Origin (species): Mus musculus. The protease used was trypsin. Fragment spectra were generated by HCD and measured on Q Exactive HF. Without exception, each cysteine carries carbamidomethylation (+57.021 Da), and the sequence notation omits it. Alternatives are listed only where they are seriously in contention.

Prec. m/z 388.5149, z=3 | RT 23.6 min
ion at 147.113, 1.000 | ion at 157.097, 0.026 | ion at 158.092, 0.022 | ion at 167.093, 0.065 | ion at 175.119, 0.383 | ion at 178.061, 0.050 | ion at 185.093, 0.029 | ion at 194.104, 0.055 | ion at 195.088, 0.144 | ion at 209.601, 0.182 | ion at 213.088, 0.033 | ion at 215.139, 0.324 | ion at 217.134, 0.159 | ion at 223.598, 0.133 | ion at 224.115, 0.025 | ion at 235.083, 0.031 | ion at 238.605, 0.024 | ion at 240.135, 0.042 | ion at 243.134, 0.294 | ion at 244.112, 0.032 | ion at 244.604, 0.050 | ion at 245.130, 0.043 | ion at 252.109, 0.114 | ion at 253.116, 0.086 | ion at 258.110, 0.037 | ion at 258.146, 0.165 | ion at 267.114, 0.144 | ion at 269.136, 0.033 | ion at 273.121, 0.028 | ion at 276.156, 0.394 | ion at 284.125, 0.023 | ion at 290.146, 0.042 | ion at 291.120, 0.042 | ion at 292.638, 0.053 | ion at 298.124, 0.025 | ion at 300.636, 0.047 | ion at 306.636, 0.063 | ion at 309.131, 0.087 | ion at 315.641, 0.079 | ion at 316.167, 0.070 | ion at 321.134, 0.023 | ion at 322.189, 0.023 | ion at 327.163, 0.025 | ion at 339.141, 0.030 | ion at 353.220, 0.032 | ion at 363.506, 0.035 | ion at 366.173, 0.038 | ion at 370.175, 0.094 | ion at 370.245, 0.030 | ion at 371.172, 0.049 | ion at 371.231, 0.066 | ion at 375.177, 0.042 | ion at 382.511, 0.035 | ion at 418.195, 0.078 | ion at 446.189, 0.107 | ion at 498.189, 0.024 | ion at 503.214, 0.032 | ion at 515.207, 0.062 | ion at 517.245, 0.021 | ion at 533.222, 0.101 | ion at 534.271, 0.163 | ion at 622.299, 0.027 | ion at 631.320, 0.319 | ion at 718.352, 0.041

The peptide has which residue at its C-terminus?
Arginine, R.

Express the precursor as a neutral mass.
In daltons, 1162.523, from (m/z − 1.00728) × 3.

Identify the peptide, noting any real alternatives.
{"GHNHSPFPDR": 0.99}

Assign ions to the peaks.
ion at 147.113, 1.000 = unassigned | ion at 157.097, 0.026 = unassigned | ion at 158.092, 0.022 = y1-NH3 | ion at 167.093, 0.065 = a2 | ion at 175.119, 0.383 = y1 | ion at 178.061, 0.050 = unassigned | ion at 185.093, 0.029 = unassigned | ion at 194.104, 0.055 = y3(2+) | ion at 195.088, 0.144 = b2 | ion at 209.601, 0.182 = unassigned | ion at 213.088, 0.033 = unassigned | ion at 215.139, 0.324 = unassigned | ion at 217.134, 0.159 = unassigned | ion at 223.598, 0.133 = b4(2+) | ion at 224.115, 0.025 = unassigned | ion at 235.083, 0.031 = unassigned | ion at 238.605, 0.024 = unassigned | ion at 240.135, 0.042 = unassigned | ion at 243.134, 0.294 = unassigned | ion at 244.112, 0.032 = unassigned | ion at 244.604, 0.050 = unassigned | ion at 245.130, 0.043 = unassigned | ion at 252.109, 0.114 = unassigned | ion at 253.116, 0.086 = unassigned | ion at 258.110, 0.037 = b5-H2O(2+) | ion at 258.146, 0.165 = unassigned | ion at 267.114, 0.144 = b5(2+) | ion at 269.136, 0.033 = unassigned | ion at 273.121, 0.028 = y2-NH3 | ion at 276.156, 0.394 = unassigned | ion at 284.125, 0.023 = unassigned | ion at 290.146, 0.042 = y2 | ion at 291.120, 0.042 = b3-H2O | ion at 292.638, 0.053 = unassigned | ion at 298.124, 0.025 = unassigned | ion at 300.636, 0.047 = unassigned | ion at 306.636, 0.063 = b6-H2O(2+) | ion at 309.131, 0.087 = b3 | ion at 315.641, 0.079 = b6(2+) | ion at 316.167, 0.070 = y5(2+) | ion at 321.134, 0.023 = unassigned | ion at 322.189, 0.023 = unassigned | ion at 327.163, 0.025 = unassigned | ion at 339.141, 0.030 = NHS internal | ion at 353.220, 0.032 = unassigned | ion at 363.506, 0.035 = unassigned | ion at 366.173, 0.038 = unassigned | ion at 370.175, 0.094 = y3-NH3 | ion at 370.245, 0.030 = unassigned | ion at 371.172, 0.049 = unassigned | ion at 371.231, 0.066 = unassigned | ion at 375.177, 0.042 = unassigned | ion at 382.511, 0.035 = parent-H2O(3+) | ion at 418.195, 0.078 = a4 | ion at 446.189, 0.107 = b4 | ion at 498.189, 0.024 = unassigned | ion at 503.214, 0.032 = unassigned | ion at 515.207, 0.062 = b5-H2O | ion at 517.245, 0.021 = y4-NH3 | ion at 533.222, 0.101 = b5 | ion at 534.271, 0.163 = y4 | ion at 622.299, 0.027 = unassigned | ion at 631.320, 0.319 = y5 | ion at 718.352, 0.041 = y6

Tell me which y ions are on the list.
y1, y2, y3, y4, y5 and y6.

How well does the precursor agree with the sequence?
m/z (calc) = 388.5162; error = -3.4 ppm.